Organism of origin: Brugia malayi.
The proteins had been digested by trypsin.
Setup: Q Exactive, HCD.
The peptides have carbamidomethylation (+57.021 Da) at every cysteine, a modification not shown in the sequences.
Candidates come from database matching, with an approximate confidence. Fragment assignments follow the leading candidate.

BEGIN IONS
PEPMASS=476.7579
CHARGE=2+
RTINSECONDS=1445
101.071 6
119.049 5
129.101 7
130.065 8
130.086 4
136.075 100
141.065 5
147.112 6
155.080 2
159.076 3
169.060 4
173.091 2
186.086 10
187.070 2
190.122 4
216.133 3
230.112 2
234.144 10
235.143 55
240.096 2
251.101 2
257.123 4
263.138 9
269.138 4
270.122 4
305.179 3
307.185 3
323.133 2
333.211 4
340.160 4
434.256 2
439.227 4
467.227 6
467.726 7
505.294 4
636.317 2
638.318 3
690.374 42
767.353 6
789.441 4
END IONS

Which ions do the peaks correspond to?
101.071 is immonium Q, 129.101 is y1-H2O, 130.086 is y1-NH3, 136.075 is immonium Y, 147.112 is y1, 155.080 is int AT-H2O, 173.091 is int AT, 186.086 is int GQ, 216.133 is y2-H2O, 234.144 is y2, 235.143 is a2, 257.123 is int GQA, 263.138 is b2, 333.211 is y3, 434.256 is y4, 505.294 is y5, 690.374 is y7, 789.441 is y8

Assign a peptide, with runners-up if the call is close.
YVGQATVSK
Match probability: 99%
Other candidates: none close

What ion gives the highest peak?
m/z 136.075 = immonium Y; the immonium ion of tyrosine.

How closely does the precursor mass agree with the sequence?
Since the calculated m/z is 476.7585, the error works out to -1.4 ppm.

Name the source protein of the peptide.
Phosphoglycerate mutase family protein (Bm6322, A0A4E9FJB8), residues 181 to 189.

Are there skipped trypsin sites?
Missed cleavages: none.